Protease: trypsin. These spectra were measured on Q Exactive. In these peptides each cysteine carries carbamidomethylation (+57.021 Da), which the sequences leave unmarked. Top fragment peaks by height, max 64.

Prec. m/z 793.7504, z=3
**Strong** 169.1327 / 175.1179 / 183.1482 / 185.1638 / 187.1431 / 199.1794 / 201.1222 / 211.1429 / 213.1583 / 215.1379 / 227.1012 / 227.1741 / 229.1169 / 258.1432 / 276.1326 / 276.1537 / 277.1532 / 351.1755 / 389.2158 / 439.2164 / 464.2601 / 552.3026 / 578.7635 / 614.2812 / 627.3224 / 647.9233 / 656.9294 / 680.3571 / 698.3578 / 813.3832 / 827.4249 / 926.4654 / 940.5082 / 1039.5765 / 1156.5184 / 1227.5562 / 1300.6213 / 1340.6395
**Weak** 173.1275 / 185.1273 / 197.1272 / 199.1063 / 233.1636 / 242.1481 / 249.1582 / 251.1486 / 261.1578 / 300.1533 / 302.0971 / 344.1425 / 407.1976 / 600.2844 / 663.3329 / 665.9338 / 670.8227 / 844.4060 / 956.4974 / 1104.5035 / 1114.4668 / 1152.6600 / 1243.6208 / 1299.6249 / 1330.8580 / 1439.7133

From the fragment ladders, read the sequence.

The precursor ion (m/z 793.7504, charge 3+) has a neutral mass of 2378.229 Da.

y fragments, read from the C-terminus, starting with one water and one proton (19.018):
y2 276.1537: +257.1359 = a gap that may be A + W, or E + K, or R + T (this step gives no order)
y3 439.2164: +163.0627 = Y
y4 552.3026: +113.0862 = L/I
y5 680.3571: +128.0545 = Q
y6 827.4249: +147.0678 = F
y7 940.5082: +113.0833 = L/I
y8 1039.5765: +99.0683 = V
y9 1152.6600: +113.0835 = L/I
Last y ion to MH+: 1226.58 = a gap, not read here

We read the b series from the N-terminus, starting from a proton (1.007):
b ion 351.1755: +350.1682 = a gap, not read here
b ion 464.2601: +113.0846 = L/I
b ion 627.3224: +163.0623 = Y
b ion 698.3578: +71.0354 = A
b ion 813.3832: +115.0254 = D
b ion 926.4654: +113.0822 = L/I
b ion 1156.5184: +230.0530 = tentatively D + D
b ion 1227.5562: +71.0378 = A
b ion 1340.6395: +113.0833 = L/I
b ion 1439.7133: +99.0738 = V

Partial sequence: [350.1682 Da]LYADL[230.0530 Da]ALVLFQLY[257.1359 Da]. L stands for leucine or isoleucine, which have the same mass.

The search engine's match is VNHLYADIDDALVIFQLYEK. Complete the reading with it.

350.1682 = VNH (calculated 350.170)
230.0530 = DD (calculated 230.054)
257.1359 = EK (calculated 257.138)
Its calculated mass is 2378.216 Da, and the precursor gives 2378.229.

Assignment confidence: 90%
Assignments: 940.5082 y7, 1227.5562 b11, 827.4249 y6, 1039.5765 y8, 813.3832 b7, 389.2158 internal IFQ, 439.2164 y3, 578.7635 b10^2, 185.1638 internal LV-CO, 201.1222 internal DI-CO, 276.1326 internal FQ, 1340.6395 b12, 1156.5184 b10, 552.3026 y4, 464.2601 b4, 627.3224 b5, 698.3578 b6, 351.1755 b3, 213.1583 internal LV, 680.3571 y5, 614.2812 b11^2, 926.4654 b8, 258.1432 y2-H2O, 229.1169 internal DI, 276.1537 y2, 277.1532 internal LY, 249.1582 internal LY-CO, 261.1578 internal IF, 185.1273 internal AL, 663.3329 y5-NH3, 233.1636 internal IF-CO, 344.1425 internal DID, 1439.7133 b13, 302.0971 internal DDA, 300.1533 internal ADI, 407.1976 b7^2, 1152.6600 y9, 670.8227 b12^2, 242.1481 internal QL, 251.1486 internal HL